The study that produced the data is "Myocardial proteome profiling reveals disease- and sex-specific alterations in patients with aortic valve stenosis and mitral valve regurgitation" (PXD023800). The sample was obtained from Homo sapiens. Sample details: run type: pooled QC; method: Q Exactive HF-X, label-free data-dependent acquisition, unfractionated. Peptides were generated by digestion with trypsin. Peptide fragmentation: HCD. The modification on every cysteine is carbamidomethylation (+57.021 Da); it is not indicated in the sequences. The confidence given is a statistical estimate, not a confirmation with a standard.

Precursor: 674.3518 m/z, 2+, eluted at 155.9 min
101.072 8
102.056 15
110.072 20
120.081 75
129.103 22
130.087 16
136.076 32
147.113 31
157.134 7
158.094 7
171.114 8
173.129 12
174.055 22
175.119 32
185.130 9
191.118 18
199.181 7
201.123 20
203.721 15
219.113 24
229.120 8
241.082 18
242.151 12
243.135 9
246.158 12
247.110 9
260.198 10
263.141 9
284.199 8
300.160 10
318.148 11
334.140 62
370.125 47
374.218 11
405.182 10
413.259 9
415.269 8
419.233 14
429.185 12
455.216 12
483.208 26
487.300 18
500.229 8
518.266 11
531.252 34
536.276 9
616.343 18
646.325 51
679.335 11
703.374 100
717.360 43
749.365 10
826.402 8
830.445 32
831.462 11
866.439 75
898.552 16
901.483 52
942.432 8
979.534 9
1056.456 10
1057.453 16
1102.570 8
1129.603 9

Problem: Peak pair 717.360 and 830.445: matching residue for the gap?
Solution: Observed difference: 113.085. Matching residue: leucine or isoleucine (L/I). Residue mass: 113.084.

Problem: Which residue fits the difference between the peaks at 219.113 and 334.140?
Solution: For a gap of 115.027, the match is aspartate (D), with residue mass 115.027.

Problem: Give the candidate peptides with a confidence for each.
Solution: FADIALAPMEAAK
ID confidence: high, 99%

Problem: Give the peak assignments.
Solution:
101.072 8 unassigned
102.056 15 immonium E
110.072 20 unassigned
120.081 75 immonium F
129.103 22 y1-H2O
130.087 16 y1-NH3
136.076 32 unassigned
147.113 31 y1
157.134 7 unassigned
158.094 7 unassigned
171.114 8 unassigned
173.129 12 unassigned
174.055 22 unassigned
175.119 32 unassigned
185.130 9 unassigned
191.118 18 a2
199.181 7 unassigned
201.123 20 y2-NH3
203.721 15 unassigned
219.113 24 b2
229.120 8 unassigned
241.082 18 unassigned
242.151 12 unassigned
243.135 9 unassigned
246.158 12 unassigned
247.110 9 unassigned
260.198 10 unassigned
263.141 9 unassigned
284.199 8 unassigned
300.160 10 unassigned
318.148 11 unassigned
334.140 62 b3
370.125 47 unassigned
374.218 11 unassigned
405.182 10 unassigned
413.259 9 unassigned
415.269 8 unassigned
419.233 14 unassigned
429.185 12 unassigned
455.216 12 unassigned
483.208 26 unassigned
487.300 18 unassigned
500.229 8 unassigned
518.266 11 b5
531.252 34 unassigned
536.276 9 unassigned
616.343 18 unassigned
646.325 51 y6
679.335 11 unassigned
703.374 100 unassigned
717.360 43 y7
749.365 10 unassigned
826.402 8 unassigned
830.445 32 y8
831.462 11 unassigned
866.439 75 unassigned
898.552 16 unassigned
901.483 52 y9
942.432 8 unassigned
979.534 9 unassigned
1056.456 10 unassigned
1057.453 16 unassigned
1102.570 8 unassigned
1129.603 9 y11

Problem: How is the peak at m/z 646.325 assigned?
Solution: The peak at m/z 646.325 belongs to y6, i.e. the last 6 residues (PMEAAK), charge 1+.

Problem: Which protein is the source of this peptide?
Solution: Solute carrier family 25 member 3 (SLC25A3, Q00325), residues 175 to 187.